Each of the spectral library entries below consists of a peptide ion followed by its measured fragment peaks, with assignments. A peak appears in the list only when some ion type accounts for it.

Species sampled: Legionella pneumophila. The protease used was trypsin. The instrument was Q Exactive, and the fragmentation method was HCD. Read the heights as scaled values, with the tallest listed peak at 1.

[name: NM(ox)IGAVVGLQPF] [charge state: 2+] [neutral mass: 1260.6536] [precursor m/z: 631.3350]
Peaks
101.071 / 0.048 <immonium Q>
120.081 / 0.048 <immonium F>
143.118 / 0.043 <internal IG-CO>
166.086 / 0.081 <y1+>
171.113 / 0.034 <internal IG>
228.134 / 0.018 <internal GAV>
242.150 / 0.021 <internal LQ>
262.086 / 0.098 <b2+>
263.139 / 1.000 <y2+>
270.181 / 0.011 <internal AVV>
299.171 / 0.020 <internal GLQ>
311.171 / 0.011 <b3-CH4SO+>
341.219 / 0.013 <internal IGAV>
373.187 / 0.046 <y3-H2O+>
374.171 / 0.013 <y3-NH3+>
375.170 / 0.038 <b3+>
398.240 / 0.025 <internal VGLQ>
415.165 / 0.017 <b4-NH3+>
432.191 / 0.024 <b4+>
475.234 / 0.017 <a5+>
486.202 / 0.031 <b5-NH3+>
503.229 / 0.066 <b5+>
538.299 / 0.016 <b6-CH4SO+>
574.302 / 0.035 <a6+>
585.270 / 0.053 <b6-NH3+>
602.297 / 0.057 <b6+>
637.368 / 0.015 <b7-CH4SO+>
673.371 / 0.012 <a7+>
684.340 / 0.018 <b7-NH3+>
701.366 / 0.018 <b7+>
741.360 / 0.030 <b8-NH3+>
758.387 / 0.048 <b8+>
854.444 / 0.012 <b9-NH3+>
871.473 / 0.017 <b9+>
How sure: 99%

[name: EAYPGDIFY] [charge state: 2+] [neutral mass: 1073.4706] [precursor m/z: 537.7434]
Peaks
102.055 / 0.023 <a1+>
120.081 / 1.000 <immonium F>
136.076 / 0.537 <immonium Y>
155.082 / 0.027 <internal PG>
173.092 / 0.037 <a2+>
182.081 / 0.436 <y1+>
183.077 / 0.029 <b2-H2O+>
201.087 / 0.060 <b2+>
201.123 / 0.040 <internal DI-CO>
229.119 / 0.025 <internal DI>
233.165 / 0.026 <internal IF-CO>
261.160 / 0.019 <internal IF>
270.108 / 0.470 <internal PGD>
329.150 / 0.107 <y2+>
364.151 / 0.034 <b3+>
383.193 / 0.168 <internal PGDI>
433.172 / 0.054 <internal YPGD>
530.262 / 0.057 <internal PGDIF>
615.242 / 0.025 <b6-H2O+>
633.252 / 0.030 <b6+>
718.341 / 0.043 <a7+>
746.338 / 0.043 <b7+>
How sure: 98%

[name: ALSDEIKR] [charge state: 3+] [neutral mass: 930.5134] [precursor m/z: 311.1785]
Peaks
102.055 / 0.081 <immonium E>
112.087 / 0.019 <immonium R-NH3>
157.134 / 1.000 <a2+>
173.129 / 0.088 <internal LS-CO>
175.071 / 0.190 <internal SD-CO>
175.119 / 0.387 <y1+>
185.129 / 0.125 <b2+>
201.124 / 0.052 <internal LS>
203.066 / 0.332 <internal SD>
208.653 / 0.033 <y3++>
217.082 / 0.031 <internal DE-CO>
245.077 / 0.056 <internal DE>
264.169 / 0.188 <y4-H2O++>
273.174 / 0.052 <y4++>
286.187 / 0.030 <y2-NH3+>
303.214 / 0.259 <y2+>
314.099 / 0.017 <internal SDE-H2O>
321.682 / 0.019 <y5-H2O++>
330.687 / 0.124 <y5++>
332.109 / 0.150 <internal SDE>
365.198 / 0.057 <y6-H2O++>
374.203 / 0.415 <y6++>
399.272 / 0.025 <y3-NH3+>
416.298 / 0.383 <y3+>
430.745 / 0.077 <y7++>
445.193 / 0.021 <internal LSDE>
527.330 / 0.073 <y4-H2O+>
528.314 / 0.016 <y4-NH3+>
545.341 / 0.513 <y4+>
642.358 / 0.027 <y5-H2O+>
660.368 / 0.348 <y5+>
729.391 / 0.029 <y6-H2O+>
747.400 / 0.297 <y6+>
How sure: 99%

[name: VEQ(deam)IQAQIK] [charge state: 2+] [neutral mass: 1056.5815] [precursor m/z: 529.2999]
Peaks
101.071 / 0.150 <immonium Q>
102.055 / 0.127 <immonium E>
129.102 / 0.101 <y1-H2O+>
130.086 / 0.052 <y1-NH3+>
147.113 / 0.139 <y1+>
200.103 / 0.085 <internal QA>
201.123 / 1.000 <a2+>
229.118 / 0.780 <b2+>
241.082 / 0.035 <internal EQ(deam)-H2O>
242.150 / 0.058 <internal IQ>
259.093 / 0.062 <internal EQ(deam)>
260.197 / 0.113 <y2+>
313.187 / 0.050 <internal IQA>
328.161 / 0.071 <internal QAQ>
358.161 / 0.223 <b3+>
370.245 / 0.058 <y3-H2O+>
371.192 / 0.092 <internal Q(deam)IQ>
371.229 / 0.071 <y3-NH3+>
388.255 / 0.094 <y3+>
441.246 / 0.071 <internal IQAQ>
442.230 / 0.066 <internal Q(deam)IQA>
459.293 / 0.297 <y4+>
570.324 / 0.161 <y5-NH3+>
587.351 / 0.288 <y5+>
700.436 / 0.295 <y6+>
812.456 / 0.049 <y7-NH3+>
829.478 / 0.713 <y7+>
940.510 / 0.066 <y8-H2O+>
958.521 / 0.260 <y8+>
How sure: 99%